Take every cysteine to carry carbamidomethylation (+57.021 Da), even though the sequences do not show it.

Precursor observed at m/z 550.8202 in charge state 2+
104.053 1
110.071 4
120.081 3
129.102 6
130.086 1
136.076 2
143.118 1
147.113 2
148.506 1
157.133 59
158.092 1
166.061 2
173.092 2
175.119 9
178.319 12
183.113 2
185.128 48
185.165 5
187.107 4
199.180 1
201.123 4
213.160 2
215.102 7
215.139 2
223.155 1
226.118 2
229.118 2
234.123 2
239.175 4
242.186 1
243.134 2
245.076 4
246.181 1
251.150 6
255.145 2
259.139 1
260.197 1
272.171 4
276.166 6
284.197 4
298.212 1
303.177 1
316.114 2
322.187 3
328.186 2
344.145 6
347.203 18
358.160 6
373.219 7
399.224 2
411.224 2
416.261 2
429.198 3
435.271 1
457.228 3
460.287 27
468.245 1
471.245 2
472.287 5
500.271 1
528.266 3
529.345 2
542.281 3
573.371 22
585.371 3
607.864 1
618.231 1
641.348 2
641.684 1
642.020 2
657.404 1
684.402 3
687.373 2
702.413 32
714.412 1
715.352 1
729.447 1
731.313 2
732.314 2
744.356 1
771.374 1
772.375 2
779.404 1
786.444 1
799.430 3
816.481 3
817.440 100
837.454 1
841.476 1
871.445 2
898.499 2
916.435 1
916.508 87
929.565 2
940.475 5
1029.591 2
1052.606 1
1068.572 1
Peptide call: ALVDELLATR
Assignment confidence: confident
Elemental formula: C48H85N13O16
Mass error: +1.9 ppm
Bond coverage: 9 of 9
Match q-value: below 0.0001
Labelled peaks: a_2 = 157.133, y_1-NH3 = 158.092, internal AT = 173.092, y_1 = 175.119, b_2 = 185.128, internal LV-CO = 185.165, internal VD-CO = 187.107, internal LV = 213.160, internal VD = 215.102, internal EL-CO = 215.139, internal EL = 243.134, internal DE = 245.076, y_2-NH3 = 259.139, y_2 = 276.166, b_3 = 284.197, internal LLA = 298.212, internal LVD = 328.186, internal VDE = 344.145, y_3 = 347.203, internal DEL = 358.160, b_4 = 399.224, internal LVDE = 457.228, y_4 = 460.287, internal DELL = 471.245, a_5 = 500.271, b_5 = 528.266, y_5 = 573.371, b_6 = 641.348, y_6-H2O = 684.402, y_6 = 702.413, y_7-H2O = 799.430, y_7 = 817.440, y_8-H2O = 898.499, y_8 = 916.508, y_9 = 1029.591
Probably co-isolated: IHALNTELKDQLLAHPQIELVTPR, charge 5, m/z 550.71; its peaks: b_2 = 251.150, y_2 = 272.171, b_3 = 322.187, y_3 = 373.219, b_4 = 435.271, y_4 = 472.287, y_5 = 585.371, y_6 = 714.412, b_7 = 779.404, y_9 = 1052.606

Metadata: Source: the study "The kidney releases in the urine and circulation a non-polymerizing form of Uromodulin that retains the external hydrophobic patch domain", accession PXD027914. Recorded for this sample: organism: Homo sapiens; method: Orbitrap Fusion Lumos, trypsin digest, EThcD. Peptides were produced with trypsin as the protease. Frag. method: HCD.